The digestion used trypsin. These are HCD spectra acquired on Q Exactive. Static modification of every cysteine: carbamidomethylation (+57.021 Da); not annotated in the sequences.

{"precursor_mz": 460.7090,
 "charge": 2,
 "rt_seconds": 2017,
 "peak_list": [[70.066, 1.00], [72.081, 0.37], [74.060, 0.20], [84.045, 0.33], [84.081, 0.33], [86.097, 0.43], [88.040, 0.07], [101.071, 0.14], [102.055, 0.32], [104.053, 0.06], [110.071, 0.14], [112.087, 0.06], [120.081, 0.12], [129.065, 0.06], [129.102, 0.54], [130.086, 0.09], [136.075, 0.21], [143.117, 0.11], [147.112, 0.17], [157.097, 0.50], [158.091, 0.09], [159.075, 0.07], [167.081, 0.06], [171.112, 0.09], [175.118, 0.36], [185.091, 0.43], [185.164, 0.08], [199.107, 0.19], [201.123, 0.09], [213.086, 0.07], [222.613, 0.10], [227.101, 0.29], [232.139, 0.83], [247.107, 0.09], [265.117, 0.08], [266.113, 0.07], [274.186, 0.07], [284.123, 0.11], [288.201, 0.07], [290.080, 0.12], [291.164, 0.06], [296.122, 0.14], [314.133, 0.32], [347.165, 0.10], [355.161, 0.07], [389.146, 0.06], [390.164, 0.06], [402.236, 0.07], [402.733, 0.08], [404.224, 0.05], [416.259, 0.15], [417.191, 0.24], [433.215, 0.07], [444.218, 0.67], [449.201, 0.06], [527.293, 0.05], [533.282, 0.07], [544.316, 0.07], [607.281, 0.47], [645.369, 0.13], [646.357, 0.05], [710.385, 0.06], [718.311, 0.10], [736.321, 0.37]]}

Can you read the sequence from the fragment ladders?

With a charge of 2+, the precursor at m/z 460.7090 amounts to 919.403 Da as a neutral molecule.

Start at 19.018 (water plus a proton) and follow the y series from the C-terminus:
y1 175.118: +156.100 = R
y2 232.139: +57.021 = G
y3 347.165: +115.026 = D
y4 444.218: +97.053 = P
y5 607.281: +163.063 = Y
y6 736.321: +129.040 = E
Last y -> MH+ (whole peptide): 184.09 = a gap (could be P + S, in either order)

b series (read from the N-terminus; start 1.007, a proton):
b2 185.091: +184.084 = a gap (could be P + S, in either order)
b3 314.133: +129.042 = E

Putting the steps together: [184.084]EYPDGR. This is not a full sequence.

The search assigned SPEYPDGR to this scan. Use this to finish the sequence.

SP weighs 184.085, for the gap of 184.084.
Whole peptide: calculated 919.404 Da, measured 919.403.

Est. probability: 99%
Peak assignments: {"y1": 175.118, "y2": 232.139, "y3": 347.165, "y4": 444.218, "y4^2+": 222.613, "y5": 607.281, "y6": 736.321, "y7^2+": 417.191, "b2": 185.091, "b3": 314.133, "y1-17": 158.091, "y6-18": 718.311, "b2-18": 167.081, "b3-18": 296.122, "a2": 157.097, "internal PE-28": 199.107, "internal PD": 213.086, "internal PE": 227.101, "internal PEY": 390.164, "immonium P": 70.066, "immonium E-18": 84.045, "immonium D": 88.040, "immonium E": 102.055, "immonium R-17": 112.087, "immonium Y": 136.075}